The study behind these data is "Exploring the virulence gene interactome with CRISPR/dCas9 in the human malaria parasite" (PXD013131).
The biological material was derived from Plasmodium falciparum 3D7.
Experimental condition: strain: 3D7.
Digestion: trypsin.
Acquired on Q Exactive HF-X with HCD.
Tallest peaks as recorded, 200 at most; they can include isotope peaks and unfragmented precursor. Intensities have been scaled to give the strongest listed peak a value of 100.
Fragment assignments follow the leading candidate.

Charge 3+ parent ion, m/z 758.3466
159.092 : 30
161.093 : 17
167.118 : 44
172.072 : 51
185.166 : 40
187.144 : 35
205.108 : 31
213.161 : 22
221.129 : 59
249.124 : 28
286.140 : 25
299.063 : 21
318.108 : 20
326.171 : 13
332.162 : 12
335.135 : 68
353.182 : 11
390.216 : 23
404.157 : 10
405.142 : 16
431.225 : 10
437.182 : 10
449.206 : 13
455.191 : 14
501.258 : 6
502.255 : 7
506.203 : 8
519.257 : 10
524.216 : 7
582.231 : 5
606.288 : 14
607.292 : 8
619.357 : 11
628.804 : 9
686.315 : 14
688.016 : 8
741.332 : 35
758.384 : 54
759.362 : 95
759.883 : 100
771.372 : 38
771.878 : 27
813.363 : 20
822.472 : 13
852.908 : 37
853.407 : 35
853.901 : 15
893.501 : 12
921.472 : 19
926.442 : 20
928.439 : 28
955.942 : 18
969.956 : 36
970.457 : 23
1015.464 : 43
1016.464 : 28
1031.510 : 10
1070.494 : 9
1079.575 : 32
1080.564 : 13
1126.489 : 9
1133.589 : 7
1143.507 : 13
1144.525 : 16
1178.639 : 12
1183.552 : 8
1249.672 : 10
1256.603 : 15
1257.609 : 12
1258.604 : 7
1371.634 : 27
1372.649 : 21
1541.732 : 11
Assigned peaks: 390.216 is y3+ | 519.257 is y4+ | 606.288 is y5+ | 928.439 is y8+ | 1015.464 is y9+ | 1143.507 is y10+ | 1256.603 is y11+ | 628.804 is y11++ | 1371.634 is y12+ | 686.315 is y12++ | 1541.732 is y14+ | 771.372 is y14++ | 852.908 is y15++ | 926.442 is y16++ | 969.956 is y17++ | 172.072 is b2+ | 335.135 is b3+ | 1126.489 is y10-NH3+ | 318.108 is b3-NH3+ | 404.157 is b4-H2O+ | 405.142 is b4-NH3+ | 286.140 is int. GID | 449.206 is int. YGID | 455.191 is int. GYSF | 159.092 is imm. W | 607.292 is y5+ isotope | 771.878 is y14++ isotope | 853.407 is y15++ isotope | 970.457 is y17++ isotope | 1016.464 is y9+ isotope | 1257.609 is y11+ isotope | 1258.604 is y11+ 2nd isotope | 1372.649 is y12+ isotope
Plausible peptides:
* NGYSFYGIDLQSHGQSEGWK - 0.99
Mods: none
Monoisotopic mass: 2272.0185 Da
Precursor mass error: -0.2 ppm
Intensity explained: 46%
Bonds covered: 13 of 19
Protein: Prodrug activation and resistance esterase (PF3D7_0709700, Q8IBZ2)
Position in protein: 102-121
Organism: Plasmodium falciparum
Observed mass: 2272.018 Da
Residues the ladder does not order: N1-G2, G7-I8, H13-Q15, G18-K20